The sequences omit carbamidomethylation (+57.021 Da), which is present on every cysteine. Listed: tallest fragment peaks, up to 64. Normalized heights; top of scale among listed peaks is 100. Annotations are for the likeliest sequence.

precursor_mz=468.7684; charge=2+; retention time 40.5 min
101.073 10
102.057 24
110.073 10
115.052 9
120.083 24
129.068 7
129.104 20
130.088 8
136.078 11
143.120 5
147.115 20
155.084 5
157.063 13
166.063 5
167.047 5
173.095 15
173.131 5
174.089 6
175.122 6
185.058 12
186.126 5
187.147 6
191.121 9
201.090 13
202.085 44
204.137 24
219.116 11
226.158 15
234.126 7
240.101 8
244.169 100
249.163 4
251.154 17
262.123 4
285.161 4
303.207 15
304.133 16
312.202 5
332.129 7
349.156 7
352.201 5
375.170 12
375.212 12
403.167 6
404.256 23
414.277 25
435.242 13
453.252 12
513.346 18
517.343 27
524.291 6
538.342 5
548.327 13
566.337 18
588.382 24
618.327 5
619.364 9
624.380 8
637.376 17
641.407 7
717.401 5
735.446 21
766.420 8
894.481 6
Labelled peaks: 147.115 = y1+ +K | 204.137 = y2+ +G | 303.207 = y3+ +V | 404.256 = y4+ +T | 517.343 = y5+ +I | 588.382 = y6+ +A | 735.446 = y7+ +F | 202.085 = b2+ +SN | 349.156 = b3+ +F | 129.104 = y1-H2O+ | 130.088 = y1-NH3+ | 186.126 = y2-H2O+ | 185.058 = b2-NH3+ | 332.129 = b3-NH3+ | 403.167 = b4-NH3+ | 174.089 = a2+ | 120.083 = imm. F
Matches:
#1 SNFAITVGK	99%
Calculated mass: 935.5076 Da; Precursor error: +15.6 ppm; Backbone bonds with an ion: 7 of 8; Protein: Lipid II isoglutaminyl synthase (glutamine-hydrolyzing) subunit MurT (murT, A0A5F0MXP9); Position in protein: 5-13; Observed mass: 935.522 Da
Probable second peptide in the scan: IHTTLAEQVGIPK/3 at m/z 469.61, with 244.169 = y2+ | 251.154 = b2+ | 352.201 = b3+ | 414.277 = y4+ | 453.252 = b4+ | 513.346 = y5+ | 566.337 = b5+ | 637.376 = b6+ | 641.407 = y6+ | 766.420 = b7+ | 894.481 = b8+

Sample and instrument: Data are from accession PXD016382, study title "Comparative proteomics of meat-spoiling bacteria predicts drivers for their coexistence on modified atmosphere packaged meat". Recorded for this sample: material: bacterial cells; medium: meat simulation medium; time: exponential growth phase. Enzyme used for proteolysis: trypsin. These are HCD spectra acquired on Q Exactive HF-X.